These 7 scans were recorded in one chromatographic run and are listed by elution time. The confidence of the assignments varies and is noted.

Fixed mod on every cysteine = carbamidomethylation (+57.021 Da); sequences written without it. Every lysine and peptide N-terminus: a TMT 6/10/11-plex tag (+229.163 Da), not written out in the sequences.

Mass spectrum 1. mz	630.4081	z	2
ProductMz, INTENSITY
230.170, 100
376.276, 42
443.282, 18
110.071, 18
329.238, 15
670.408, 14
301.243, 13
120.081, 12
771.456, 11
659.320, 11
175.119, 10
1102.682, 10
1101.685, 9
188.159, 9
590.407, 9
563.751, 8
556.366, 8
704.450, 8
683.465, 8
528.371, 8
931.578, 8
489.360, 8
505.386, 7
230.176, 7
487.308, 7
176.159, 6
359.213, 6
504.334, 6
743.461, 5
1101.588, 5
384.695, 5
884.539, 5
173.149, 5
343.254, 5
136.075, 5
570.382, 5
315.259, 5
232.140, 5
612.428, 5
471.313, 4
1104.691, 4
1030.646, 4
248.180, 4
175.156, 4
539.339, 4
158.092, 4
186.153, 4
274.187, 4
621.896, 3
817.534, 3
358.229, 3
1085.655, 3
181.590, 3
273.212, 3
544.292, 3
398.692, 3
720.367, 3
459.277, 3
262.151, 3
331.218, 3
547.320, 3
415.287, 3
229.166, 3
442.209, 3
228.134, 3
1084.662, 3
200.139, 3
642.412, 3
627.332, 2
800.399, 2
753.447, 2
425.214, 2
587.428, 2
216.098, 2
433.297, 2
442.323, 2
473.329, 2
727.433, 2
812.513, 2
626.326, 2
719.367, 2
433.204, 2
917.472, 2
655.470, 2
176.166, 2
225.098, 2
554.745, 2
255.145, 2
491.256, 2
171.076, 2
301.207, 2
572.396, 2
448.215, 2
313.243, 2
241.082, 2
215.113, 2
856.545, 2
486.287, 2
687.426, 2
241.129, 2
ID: VNLNTIK
Certainty: 99%
Mods: only the fixed ones | Calculated mass: 1258.8015 Da | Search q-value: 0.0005
Ion assignments:
mz,ion
376.276,y(1)+
489.360,y(2)+
590.407,y(3)+
704.450,y(4)+
817.534,y(5)+
931.578,y(6)+
329.238,b(1)+
443.282,b(2)+
556.366,b(3)+
670.408,b(4)+
771.456,b(5)+
884.539,b(6)+
572.396,y(3)-H2O+
687.426,y(4)-NH3+
539.339,b(3)-NH3+
753.447,b(5)-H2O+
301.243,a(1)+
415.287,a(2)+
528.371,a(3)+
642.412,a(4)+
743.461,a(5)+
856.545,a(6)+
621.896,parent-NH3++
230.170,cleaved tag

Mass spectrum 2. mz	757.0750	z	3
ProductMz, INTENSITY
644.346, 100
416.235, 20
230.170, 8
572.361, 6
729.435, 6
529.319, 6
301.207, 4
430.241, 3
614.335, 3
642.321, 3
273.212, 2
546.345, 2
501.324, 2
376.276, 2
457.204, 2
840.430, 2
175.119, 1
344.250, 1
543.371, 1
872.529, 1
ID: SPAEPEVNEVQQNELK
Certainty: 60%
Other contenders: ADLERQNQENQVLLDVR (confidence 20%)
Ion assignments (top candidate):
mz,ion
376.276,y(1)+
614.335,b(4)+
840.430,b(6)+
230.170,cleaved tag

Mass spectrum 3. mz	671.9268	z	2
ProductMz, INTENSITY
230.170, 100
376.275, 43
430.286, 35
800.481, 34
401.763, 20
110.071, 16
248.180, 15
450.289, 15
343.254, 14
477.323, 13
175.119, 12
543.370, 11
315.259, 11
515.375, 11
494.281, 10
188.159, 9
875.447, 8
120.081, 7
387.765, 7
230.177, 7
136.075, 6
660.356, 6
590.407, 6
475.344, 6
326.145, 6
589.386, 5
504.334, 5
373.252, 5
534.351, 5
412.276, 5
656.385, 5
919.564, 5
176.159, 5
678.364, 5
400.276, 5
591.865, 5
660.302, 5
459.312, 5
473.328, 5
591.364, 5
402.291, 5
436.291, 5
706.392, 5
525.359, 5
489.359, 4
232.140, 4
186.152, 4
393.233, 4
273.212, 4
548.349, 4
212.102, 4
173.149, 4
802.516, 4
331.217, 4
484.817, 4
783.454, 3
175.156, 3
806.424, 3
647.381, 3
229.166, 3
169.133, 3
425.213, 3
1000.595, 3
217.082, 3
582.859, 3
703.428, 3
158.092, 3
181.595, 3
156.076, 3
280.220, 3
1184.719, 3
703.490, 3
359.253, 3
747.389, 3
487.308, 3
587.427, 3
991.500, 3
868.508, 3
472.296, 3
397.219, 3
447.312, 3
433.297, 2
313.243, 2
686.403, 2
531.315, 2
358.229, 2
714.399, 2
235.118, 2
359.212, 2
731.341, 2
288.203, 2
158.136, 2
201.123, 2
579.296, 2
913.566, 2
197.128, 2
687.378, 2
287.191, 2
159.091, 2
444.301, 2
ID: ISIPNNVK
Certainty: 99%
Mods: only the fixed ones | Calculated mass: 1341.8386 Da | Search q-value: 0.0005
Ion assignments:
mz,ion
376.275,y(1)+
475.344,y(2)+
589.386,y(3)+
703.428,y(4)+
800.481,y(5)+
913.566,y(6)+
1000.595,y(7)+
343.254,b(1)+
430.286,b(2)+
543.370,b(3)+
868.508,b(6)+
686.403,y(4)-NH3+
783.454,y(5)-NH3+
412.276,b(2)-H2O+
525.359,b(3)-H2O+
315.259,a(1)+
402.291,a(2)+
515.375,a(3)+
326.145,int PNN
425.213,int PNNV
230.170,cleaved tag

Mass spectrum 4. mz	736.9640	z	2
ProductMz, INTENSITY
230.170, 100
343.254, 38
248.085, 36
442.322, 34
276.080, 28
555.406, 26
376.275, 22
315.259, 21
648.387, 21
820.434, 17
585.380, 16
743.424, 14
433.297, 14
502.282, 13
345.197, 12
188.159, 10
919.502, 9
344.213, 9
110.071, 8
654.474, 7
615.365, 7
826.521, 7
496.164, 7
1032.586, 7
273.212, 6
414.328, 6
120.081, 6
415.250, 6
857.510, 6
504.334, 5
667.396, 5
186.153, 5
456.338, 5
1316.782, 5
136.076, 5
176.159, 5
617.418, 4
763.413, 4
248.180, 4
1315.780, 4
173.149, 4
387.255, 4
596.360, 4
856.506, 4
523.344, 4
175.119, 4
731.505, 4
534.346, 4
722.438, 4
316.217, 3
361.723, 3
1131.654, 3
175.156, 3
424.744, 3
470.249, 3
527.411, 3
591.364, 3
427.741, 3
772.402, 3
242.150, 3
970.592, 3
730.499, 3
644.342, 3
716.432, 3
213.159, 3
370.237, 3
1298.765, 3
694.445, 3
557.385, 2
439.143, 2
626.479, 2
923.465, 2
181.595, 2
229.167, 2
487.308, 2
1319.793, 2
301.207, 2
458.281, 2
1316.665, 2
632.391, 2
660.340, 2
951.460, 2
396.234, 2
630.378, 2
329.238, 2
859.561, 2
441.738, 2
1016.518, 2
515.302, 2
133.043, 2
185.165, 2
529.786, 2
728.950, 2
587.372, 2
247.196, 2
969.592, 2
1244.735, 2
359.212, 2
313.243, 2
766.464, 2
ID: NASLQLLQK
Certainty: 90%
Mods: only the fixed ones | Calculated mass: 1471.9128 Da | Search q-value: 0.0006
Ion assignments:
mz,ion
376.275,y(1)+
504.334,y(2)+
617.418,y(3)+
730.499,y(4)+
344.213,b(1)+
415.250,b(2)+
502.282,b(3)+
615.365,b(4)+
743.424,b(5)+
856.506,b(6)+
969.592,b(7)+
487.308,y(2)-NH3+
316.217,a(1)+
387.255,a(2)+
587.372,a(4)+
230.170,cleaved tag
Probable second peptide in the scan: LIEHCGFQDDVAYGK, charge 3, m/z 737.38; its peaks: y(2)+ 433.297, b(2)+ 456.338, b(3)+ 585.380, y(3)+ 596.360, y(4)+ 667.396, b(4)+ 722.438, y(5)+ 766.464

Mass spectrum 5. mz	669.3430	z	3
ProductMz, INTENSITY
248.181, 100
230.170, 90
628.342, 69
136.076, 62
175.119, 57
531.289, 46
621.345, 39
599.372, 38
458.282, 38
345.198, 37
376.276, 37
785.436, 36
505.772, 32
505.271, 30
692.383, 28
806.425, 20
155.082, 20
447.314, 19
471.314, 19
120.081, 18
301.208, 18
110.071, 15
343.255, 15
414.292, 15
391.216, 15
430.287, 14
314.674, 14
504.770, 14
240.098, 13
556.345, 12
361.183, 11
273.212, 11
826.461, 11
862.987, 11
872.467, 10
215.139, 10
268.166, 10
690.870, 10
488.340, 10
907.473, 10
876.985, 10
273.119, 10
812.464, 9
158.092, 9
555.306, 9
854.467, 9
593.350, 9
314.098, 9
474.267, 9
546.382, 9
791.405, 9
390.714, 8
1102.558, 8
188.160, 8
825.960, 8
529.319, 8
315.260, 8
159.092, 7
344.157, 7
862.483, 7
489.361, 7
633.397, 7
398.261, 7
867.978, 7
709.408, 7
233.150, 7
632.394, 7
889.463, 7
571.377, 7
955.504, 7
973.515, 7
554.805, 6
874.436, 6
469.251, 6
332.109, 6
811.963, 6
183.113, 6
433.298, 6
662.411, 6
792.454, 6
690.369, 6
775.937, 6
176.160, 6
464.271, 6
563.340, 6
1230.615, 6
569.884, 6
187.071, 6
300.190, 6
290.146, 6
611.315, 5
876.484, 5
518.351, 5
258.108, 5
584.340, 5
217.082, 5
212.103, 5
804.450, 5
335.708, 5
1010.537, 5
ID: LAGQADSTEQVDDTILT
Certainty: 90%
Mods: only the fixed ones | Calculated mass: 2005.0054 Da | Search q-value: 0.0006
Ion assignments:
mz,ion
233.150,y(2)+
343.255,b(1)+
414.292,b(2)+
471.314,b(3)+
599.372,b(4)+
785.436,b(6)+
872.467,b(7)+
973.515,b(8)+
1102.558,b(9)+
1230.615,b(10)+
215.139,y(2)-H2O+
955.504,b(8)-H2O+
315.260,a(1)+
571.377,a(4)+
230.170,cleaved tag

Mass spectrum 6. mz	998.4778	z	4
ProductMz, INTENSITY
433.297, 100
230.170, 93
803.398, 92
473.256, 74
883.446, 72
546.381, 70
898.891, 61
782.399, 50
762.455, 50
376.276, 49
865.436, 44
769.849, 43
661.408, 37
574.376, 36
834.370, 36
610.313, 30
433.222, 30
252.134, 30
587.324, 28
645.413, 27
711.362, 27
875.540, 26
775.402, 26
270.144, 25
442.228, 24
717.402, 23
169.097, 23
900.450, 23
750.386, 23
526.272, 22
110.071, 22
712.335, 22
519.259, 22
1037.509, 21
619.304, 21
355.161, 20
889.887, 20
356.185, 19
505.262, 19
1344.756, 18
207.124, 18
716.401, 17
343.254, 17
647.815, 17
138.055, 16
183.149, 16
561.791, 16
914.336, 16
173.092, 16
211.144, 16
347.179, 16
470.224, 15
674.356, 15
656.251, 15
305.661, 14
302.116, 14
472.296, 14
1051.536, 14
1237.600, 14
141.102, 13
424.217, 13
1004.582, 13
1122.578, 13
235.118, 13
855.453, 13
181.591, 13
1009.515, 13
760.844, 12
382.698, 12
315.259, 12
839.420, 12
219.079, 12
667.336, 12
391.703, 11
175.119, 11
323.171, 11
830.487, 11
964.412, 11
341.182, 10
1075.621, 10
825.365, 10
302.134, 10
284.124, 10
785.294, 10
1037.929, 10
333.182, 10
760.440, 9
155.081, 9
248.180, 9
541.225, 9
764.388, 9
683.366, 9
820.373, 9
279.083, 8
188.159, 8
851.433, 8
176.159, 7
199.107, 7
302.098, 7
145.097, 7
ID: GADHTATPAADGEDEEMM(+15.99)ATEVATPATAELTDLGK
Certainty: 90%
Other contenders: GADHTATPAADGEDEEM(+15.99)MATEVATPATAELTDLGK (confidence 5%)
Mods: oxidation on M18 | Calculated mass: 3989.8764 Da | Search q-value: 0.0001
Ion assignments (top candidate):
mz,ion
376.276,y(1)+
433.297,y(2)+
546.381,y(3)+
661.408,y(4)+
762.455,y(5)+
875.540,y(6)+
1004.582,y(7)+
1075.621,y(8)+
1344.756,y(11)+
473.256,b(3)+
610.313,b(4)+
305.661,b(4)++
711.362,b(5)+
356.185,b(5)++
782.399,b(6)+
391.703,b(6)++
883.446,b(7)+
442.228,b(7)++
1051.536,b(9)+
526.272,b(9)++
1122.578,b(10)+
561.791,b(10)++
1237.600,b(11)+
619.304,b(11)++
647.815,b(12)++
712.335,b(13)++
769.849,b(14)++
834.370,b(15)++
898.891,b(16)++
964.412,b(17)++
1037.929,b(18)++
347.179,b(5)-H2O++
764.388,b(6)-H2O+
382.698,b(6)-H2O++
865.436,b(7)-H2O+
433.222,b(7)-H2O++
760.844,b(14)-H2O++
825.365,b(15)-H2O++
889.887,b(16)-H2O++
683.366,a(5)+
855.453,a(7)+
141.102,int PA-CO
145.097,int TA-CO
155.081,int TA-H2O
169.097,int PA
173.092,int TA
199.107,int TP
219.079,int M(+15.99)A
252.134,int ATP-H2O
270.144,int ATP
279.083,int MM(+15.99)
284.124,int ATE-H2O
302.098,int DGE
302.134,int ATE
341.182,int ATPA
355.161,int PAAD
470.224,int PATAE
541.225,int PAADGE
110.071,imm. H
230.170,cleaved tag
Probable second peptide in the scan: IEDSEPHIPLIDDTDAEDDAPTK, charge 3, m/z 998.83; its peaks: b(2)+ 472.296, y(3)+ 574.376, b(3)+ 587.324, y(4)+ 645.413, b(4)+ 674.356, y(5)+ 760.440, b(5)+ 803.398, b(6)+ 900.450, b(7)+ 1037.509

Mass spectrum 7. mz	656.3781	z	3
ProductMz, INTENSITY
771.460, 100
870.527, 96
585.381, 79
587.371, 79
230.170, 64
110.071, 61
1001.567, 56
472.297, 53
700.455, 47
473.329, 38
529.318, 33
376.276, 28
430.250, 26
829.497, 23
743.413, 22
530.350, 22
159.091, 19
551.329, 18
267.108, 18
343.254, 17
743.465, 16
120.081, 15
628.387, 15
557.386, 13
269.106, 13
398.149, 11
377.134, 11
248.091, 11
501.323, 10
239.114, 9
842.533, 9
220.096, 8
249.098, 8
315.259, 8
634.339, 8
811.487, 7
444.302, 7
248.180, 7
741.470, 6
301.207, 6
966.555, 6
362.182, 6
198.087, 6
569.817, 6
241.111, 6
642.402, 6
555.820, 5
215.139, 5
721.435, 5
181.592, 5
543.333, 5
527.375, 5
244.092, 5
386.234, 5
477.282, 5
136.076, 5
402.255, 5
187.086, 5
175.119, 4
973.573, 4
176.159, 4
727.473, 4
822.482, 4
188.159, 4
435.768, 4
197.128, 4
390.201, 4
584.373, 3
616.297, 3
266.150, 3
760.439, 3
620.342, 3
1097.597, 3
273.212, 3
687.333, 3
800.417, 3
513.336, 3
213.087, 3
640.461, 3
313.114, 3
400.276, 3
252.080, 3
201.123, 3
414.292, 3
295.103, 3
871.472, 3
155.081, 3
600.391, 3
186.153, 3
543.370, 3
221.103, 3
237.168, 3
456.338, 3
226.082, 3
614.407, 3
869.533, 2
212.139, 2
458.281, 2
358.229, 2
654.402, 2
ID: IEIWVMHEIGGPK
Certainty: 99%
Mods: only the fixed ones | Calculated mass: 1966.1116 Da | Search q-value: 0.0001
Ion assignments:
mz,ion
376.276,y(1)+
473.329,y(2)+
237.168,y(2)++
530.350,y(3)+
587.371,y(4)+
700.455,y(5)+
829.497,y(6)+
966.555,y(7)+
1097.597,y(8)+
343.254,b(1)+
472.297,b(2)+
585.381,b(3)+
771.460,b(4)+
870.527,b(5)+
1001.567,b(6)+
569.817,b(7)++
634.339,b(8)++
811.487,y(6)-H2O+
315.259,a(1)+
444.302,a(2)+
557.386,a(3)+
743.465,a(4)+
842.533,a(5)+
973.573,a(6)+
155.081,int GP
239.114,int HE-CO
241.111,int MH-CO
249.098,int HE-H2O
267.108,int HE
269.106,int MH
398.149,int MHE
110.071,imm. H
159.091,imm. W
230.170,cleaved tag

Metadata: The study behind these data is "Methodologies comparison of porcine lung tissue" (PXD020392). Sample species: Sus scrofa domesticus. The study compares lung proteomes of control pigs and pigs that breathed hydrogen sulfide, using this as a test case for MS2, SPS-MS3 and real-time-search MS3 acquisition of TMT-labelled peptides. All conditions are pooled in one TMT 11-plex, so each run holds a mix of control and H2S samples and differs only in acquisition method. Lung proteins extracted by boiling in SDS/NP-40 lysis buffer, BCA and in-gel quantitation, TMT 11-plex labelling, peptide fractionation, Orbitrap LC-MS with MS2, SPS-MS3 or RTS-MS3 acquisition. Protease used: trypsin. MS2 spectra: HCD, acquired on Orbitrap Fusion Lumos.